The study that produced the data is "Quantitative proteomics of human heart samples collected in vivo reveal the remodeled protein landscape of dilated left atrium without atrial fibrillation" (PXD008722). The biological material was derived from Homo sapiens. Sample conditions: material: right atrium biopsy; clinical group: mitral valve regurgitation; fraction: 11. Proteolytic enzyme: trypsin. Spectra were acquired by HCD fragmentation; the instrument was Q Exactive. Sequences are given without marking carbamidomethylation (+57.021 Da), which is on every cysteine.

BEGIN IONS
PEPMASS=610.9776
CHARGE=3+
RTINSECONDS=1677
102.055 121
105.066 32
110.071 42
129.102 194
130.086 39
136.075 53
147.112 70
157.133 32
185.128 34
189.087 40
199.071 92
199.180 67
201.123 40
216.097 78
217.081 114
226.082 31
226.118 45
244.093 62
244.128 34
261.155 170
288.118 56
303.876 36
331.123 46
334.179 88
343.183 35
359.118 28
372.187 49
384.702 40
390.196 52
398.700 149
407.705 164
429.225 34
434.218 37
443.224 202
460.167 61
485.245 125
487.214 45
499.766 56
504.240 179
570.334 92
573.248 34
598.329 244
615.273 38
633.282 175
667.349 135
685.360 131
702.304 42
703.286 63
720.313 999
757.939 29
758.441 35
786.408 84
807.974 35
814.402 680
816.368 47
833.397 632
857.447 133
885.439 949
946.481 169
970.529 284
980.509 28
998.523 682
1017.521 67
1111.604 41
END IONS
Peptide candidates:
1) RPSSGISEALISENENK, 0.99
Formula: C75H127N23O30; Calculated monoisotopic mass: 1829.9119 Da; Error: -0.5 ppm; Share of listed intensity explained: 94%; From protein: Synaptopodin-2 (SYNPO2, Q9UMS6); Protein's organism: Homo sapiens; Precursor neutral mass: 1829.911 Da
Assignments: {"immonium E": 102.055, "y1-H2O+": 129.102, "y1-NH3+": 130.086, "y1+": 147.112, "int. AL-CO": 157.133, "int. AL": 185.128, "int. SE-CO": 189.087, "int. SE-H2O": 199.071, "int. IS": 201.123, "int. EN-CO": 216.097, "int. SE": 217.081, "int. EN-H2O": 226.082, "int. EN": 244.093, "y2-NH3+": 244.128, "y2+": 261.155, "int. SEA": 288.118, "int. SEN": 331.123, "b7-H2O++": 334.179, "b7++": 343.183, "y3-H2O+": 372.187, "y3+": 390.196, "b8-H2O++": 398.700, "b8++": 407.705, "b9-H2O++": 434.218, "b9++": 443.224, "int. SENE": 460.167, "b5+": 485.245, "y4-NH3+": 487.214, "b10++": 499.766, "y4+": 504.240, "a6+": 570.334, "b6+": 598.329, "y5-H2O+": 615.273, "y5+": 633.282, "b7-H2O+": 667.349, "b7+": 685.360, "y6-H2O+": 702.304, "y6-NH3+": 703.286, "y6+": 720.313, "a8+": 786.408, "b8+": 814.402, "y7-NH3+": 816.368, "y7+": 833.397, "a9+": 857.447, "b9+": 885.439, "y8+": 946.481, "a10+": 970.529, "b10-H2O+": 980.509, "b10+": 998.523, "y9+": 1017.521, "b11+": 1111.604}